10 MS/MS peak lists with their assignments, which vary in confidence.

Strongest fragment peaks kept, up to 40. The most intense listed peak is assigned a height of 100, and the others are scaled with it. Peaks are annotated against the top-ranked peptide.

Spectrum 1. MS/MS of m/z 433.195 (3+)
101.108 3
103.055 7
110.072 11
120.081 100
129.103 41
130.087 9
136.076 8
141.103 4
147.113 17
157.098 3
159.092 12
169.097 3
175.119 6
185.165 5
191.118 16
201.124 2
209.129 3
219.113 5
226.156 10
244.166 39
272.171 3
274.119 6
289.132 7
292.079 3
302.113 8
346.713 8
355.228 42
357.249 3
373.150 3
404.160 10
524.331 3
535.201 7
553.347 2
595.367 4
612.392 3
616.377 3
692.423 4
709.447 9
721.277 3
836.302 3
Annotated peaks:
147.113  y1 +K
244.166  y2 +P
219.113  b2 +FA
129.103  y1-18
130.087  y1-17
226.156  y2-18
191.118  a2
274.119  int. DW-28
289.132  int. C[Carbamidomethyl]K
292.079  int. MC[Carbamidomethyl]
302.113  int. DW
373.150  int. ADW
404.160  int. C[Carbamidomethyl]KD
535.201  int. MC[Carbamidomethyl]KD
101.108  immonium K
120.081  immonium F
159.092  immonium W
Likeliest peptide: FADWMC[Carbamidomethyl]KDPK [probable]

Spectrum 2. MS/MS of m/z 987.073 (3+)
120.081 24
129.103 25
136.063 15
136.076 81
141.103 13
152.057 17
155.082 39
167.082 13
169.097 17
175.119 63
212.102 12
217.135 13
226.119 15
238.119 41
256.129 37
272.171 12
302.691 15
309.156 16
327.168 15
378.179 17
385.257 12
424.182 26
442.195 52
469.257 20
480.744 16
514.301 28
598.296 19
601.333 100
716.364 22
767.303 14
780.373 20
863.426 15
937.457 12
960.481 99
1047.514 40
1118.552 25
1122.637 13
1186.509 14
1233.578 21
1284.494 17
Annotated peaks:
175.119  y1 +R
514.301  y4 +PLE
601.333  y5 +S
716.364  y6 +D
863.426  y7 +F
960.481  y8 +P
480.744  y8^2+
1047.514  y9 +S
1118.552  y10 +A
1233.578  y11 +D
780.373  y15^2+
469.257  b4-98
598.296  b5-98
155.082  int. PG
238.119  int. PGT-18
256.129  int. PGT
327.168  int. PGTA
442.195  int. PGTAD
120.081  immonium F
136.076  immonium Y
Likeliest peptide: RTQT[Phospho]EATSDS[Phospho]YPGTADASPFDSPLER [outside chance]; RT[Phospho]QTEATSDS[Phospho]YPGTADASPFDSPLER [outside chance]; RTQT[Phospho]EATS[Phospho]DSYPGTADASPFDSPLER [outside chance]; RT[Phospho]QTEATS[Phospho]DSYPGTADASPFDSPLER [outside chance]

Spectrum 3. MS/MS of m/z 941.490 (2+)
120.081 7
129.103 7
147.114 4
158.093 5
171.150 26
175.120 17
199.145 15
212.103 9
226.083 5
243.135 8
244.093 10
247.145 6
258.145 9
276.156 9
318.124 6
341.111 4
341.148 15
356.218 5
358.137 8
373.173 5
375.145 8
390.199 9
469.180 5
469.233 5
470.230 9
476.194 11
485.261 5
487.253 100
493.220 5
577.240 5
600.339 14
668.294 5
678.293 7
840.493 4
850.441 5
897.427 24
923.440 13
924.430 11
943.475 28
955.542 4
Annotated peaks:
147.114  y1 +K
276.156  y2 +E
390.199  y3 +N
487.253  y4 +P
600.339  y5 +I
955.542  y8 +LEI
199.145  b2 +VV
129.103  y1-18
258.145  y2-18
373.173  y3-17
470.230  y4-17
668.294  b6-17
171.150  a2
212.103  int. PN
226.083  int. EN-18
243.135  int. EL
244.093  int. EN
341.148  int. PNE
356.218  int. LEL
358.137  int. ENN
485.261  int. ELEL
Likeliest peptide: VVENNELELEIIPNEK [probable]

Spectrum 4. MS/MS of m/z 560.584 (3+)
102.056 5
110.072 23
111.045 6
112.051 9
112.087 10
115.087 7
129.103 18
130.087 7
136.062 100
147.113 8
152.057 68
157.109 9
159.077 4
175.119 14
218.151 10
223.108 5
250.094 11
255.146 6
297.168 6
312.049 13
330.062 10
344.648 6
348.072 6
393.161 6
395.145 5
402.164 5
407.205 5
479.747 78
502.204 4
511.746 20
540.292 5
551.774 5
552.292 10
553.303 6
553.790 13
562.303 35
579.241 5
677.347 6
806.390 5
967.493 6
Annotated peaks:
147.113  y1 +K
218.151  y2 +A
677.347  y7
806.390  y8 +E
395.145  b3 +ARS[Phospho]
402.164  b7^2+
502.204  b9^2+ +AE
129.103  y1-18
130.087  y1-17
297.168  b3-98
393.161  b7-18^2+
579.241  b11-18^2+
102.056  immonium E
110.072  immonium H
112.087  immonium R-17
Likeliest peptide: ARS[Phospho]PSHSAEATASEAK [probable]

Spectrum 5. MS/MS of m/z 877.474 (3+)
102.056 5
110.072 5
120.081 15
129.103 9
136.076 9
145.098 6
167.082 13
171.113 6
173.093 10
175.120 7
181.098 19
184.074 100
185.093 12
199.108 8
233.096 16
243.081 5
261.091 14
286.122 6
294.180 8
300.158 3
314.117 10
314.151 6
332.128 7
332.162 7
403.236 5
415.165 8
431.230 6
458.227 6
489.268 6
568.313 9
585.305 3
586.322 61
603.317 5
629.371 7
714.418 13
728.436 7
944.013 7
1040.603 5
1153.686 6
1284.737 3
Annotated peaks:
489.268  y5
586.322  y6 +P
714.418  y7 +K
1040.603  y10 +NLV
1153.686  y11 +L
1284.737  y12 +M
944.013  y18^2+
261.091  b2 +EM
332.128  b3 +A
129.103  y1-18
568.313  y6-18
243.081  b2-18
314.117  b3-18
415.165  b4-18
102.056  a1
233.096  a2
145.098  int. AT-28
167.082  int. PS-18
171.113  int. TP-28
173.093  int. AT
181.098  int. TP-18
185.093  int. PS
199.108  int. TP
300.158  int. TPT
314.151  int. PSF-18
332.162  int. PSF
431.230  int. PSFV
603.317  int. PSFVTA
120.081  immonium F
Likeliest peptide: EMATPTLPSFVTAMLNLVKPPASSK [probable]

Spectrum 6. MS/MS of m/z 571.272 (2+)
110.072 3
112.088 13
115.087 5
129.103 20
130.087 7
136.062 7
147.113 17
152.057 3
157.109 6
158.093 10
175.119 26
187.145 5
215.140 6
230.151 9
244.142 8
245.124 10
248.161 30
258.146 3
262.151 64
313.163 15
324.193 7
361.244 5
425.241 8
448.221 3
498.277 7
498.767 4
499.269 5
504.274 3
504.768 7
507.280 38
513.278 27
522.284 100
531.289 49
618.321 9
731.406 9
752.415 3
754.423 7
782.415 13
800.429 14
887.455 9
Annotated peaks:
175.119  y1 +R
262.151  y2 +S
618.321  y6
731.406  y7 +L
244.142  b2 +RS
157.109  y1-18
158.093  y1-17
245.124  y2-17
800.429  y8-98
887.455  y9-98
313.163  b3-98
782.415  b8-98
522.284  prec-98^2+
112.088  immonium R-17
Likeliest peptide: RSS[Phospho]LGLGESR [probable]

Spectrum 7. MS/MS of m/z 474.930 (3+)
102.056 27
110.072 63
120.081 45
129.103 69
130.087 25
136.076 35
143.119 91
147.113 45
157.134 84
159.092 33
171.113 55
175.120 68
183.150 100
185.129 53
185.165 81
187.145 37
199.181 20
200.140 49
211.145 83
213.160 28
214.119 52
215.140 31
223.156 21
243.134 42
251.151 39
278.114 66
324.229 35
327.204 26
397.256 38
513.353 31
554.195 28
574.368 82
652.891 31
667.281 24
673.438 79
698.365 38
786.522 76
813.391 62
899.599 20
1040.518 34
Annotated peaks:
147.113  y1 +K
397.256  y3 +HI
698.365  y5 +WD
813.391  y6 +D
1040.518  y8 +NI
171.113  b2 +VA
129.103  y1-18
130.087  y1-17
143.119  a2
327.204  int. IVN
110.072  immonium H
159.092  immonium W
Likeliest peptide: VAIVNIDWDHIK [secure]

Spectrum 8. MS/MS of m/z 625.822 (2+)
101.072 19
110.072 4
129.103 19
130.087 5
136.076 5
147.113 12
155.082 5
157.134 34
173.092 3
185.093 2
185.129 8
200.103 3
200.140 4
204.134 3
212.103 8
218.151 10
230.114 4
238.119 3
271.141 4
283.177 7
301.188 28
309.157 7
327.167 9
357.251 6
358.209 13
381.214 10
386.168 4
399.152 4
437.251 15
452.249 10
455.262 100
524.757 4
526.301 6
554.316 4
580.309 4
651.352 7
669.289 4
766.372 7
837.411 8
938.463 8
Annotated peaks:
147.113  y1 +K
218.151  y2 +A
381.214  y3 +Y
452.249  y4 +A
580.309  y5 +Q
651.352  y6 +A
766.372  y7 +D
837.411  y8 +A
938.463  y9 +T
185.129  b2 +AI
129.103  y1-18
130.087  y1-17
200.140  y2-18
524.757  y10-18^2+
157.134  a2
271.141  int. AQA
386.168  int. ADAQ
101.072  immonium Q
136.076  immonium Y
Likeliest peptide: AIQTADAQAYAK [secure]

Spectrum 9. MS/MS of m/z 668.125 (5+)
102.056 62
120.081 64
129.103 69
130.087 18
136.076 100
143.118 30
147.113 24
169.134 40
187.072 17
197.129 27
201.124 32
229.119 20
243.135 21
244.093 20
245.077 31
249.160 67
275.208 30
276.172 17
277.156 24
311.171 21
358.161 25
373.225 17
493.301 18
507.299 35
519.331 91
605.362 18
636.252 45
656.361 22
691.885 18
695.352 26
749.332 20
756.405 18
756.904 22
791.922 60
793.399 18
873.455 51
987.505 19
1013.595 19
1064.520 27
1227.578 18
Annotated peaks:
147.113  y1 +K
275.208  y2 +K
519.331  y4 +PF
656.361  y11^2+
691.885  y12^2+ +A
756.405  y13^2+ +E
791.922  y14^2+ +A
873.455  y15^2+ +Y
987.505  y17^2+ +DL
277.156  b2 +YI
636.252  b5 +EDD
749.332  b6 +L
129.103  y1-18
130.087  y1-17
249.160  a2
187.072  int. AD
201.124  int. DL-28
229.119  int. DL
243.135  int. IE
244.093  int. ADG
245.077  int. ED
276.172  int. FK
358.161  int. IED
373.225  int. PFK
102.056  immonium E
120.081  immonium F
136.076  immonium Y
756.904  y13^2+ isotope
Likeliest peptide: YIEDDLEADGLEDLYAEAHAAIREDPFKK [probable]

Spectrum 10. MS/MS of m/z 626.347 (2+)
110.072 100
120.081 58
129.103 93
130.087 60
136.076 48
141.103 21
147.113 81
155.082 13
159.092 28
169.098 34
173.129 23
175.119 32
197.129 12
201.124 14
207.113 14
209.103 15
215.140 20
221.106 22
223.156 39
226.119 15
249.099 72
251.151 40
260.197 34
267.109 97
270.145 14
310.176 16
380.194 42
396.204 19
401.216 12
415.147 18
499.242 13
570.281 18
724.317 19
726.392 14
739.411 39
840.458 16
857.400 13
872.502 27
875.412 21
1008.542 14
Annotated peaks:
147.113  y1 +K
260.197  y2 +L
872.502  y8
267.109  b2 +EH
380.194  b3 +I
129.103  y1-18
130.087  y1-17
249.099  b2-18
499.242  b4-18
570.281  b5-18
875.412  b8-18
209.103  int. HA
223.156  int. HI-28
251.151  int. HI
110.072  immonium H
120.081  immonium F
Likeliest peptide: EHIHAFASVLK [probable]

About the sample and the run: Sample: Neurospora crassa. The protein sample was treated with trypsin for digestion. These spectra were measured on Q Exactive.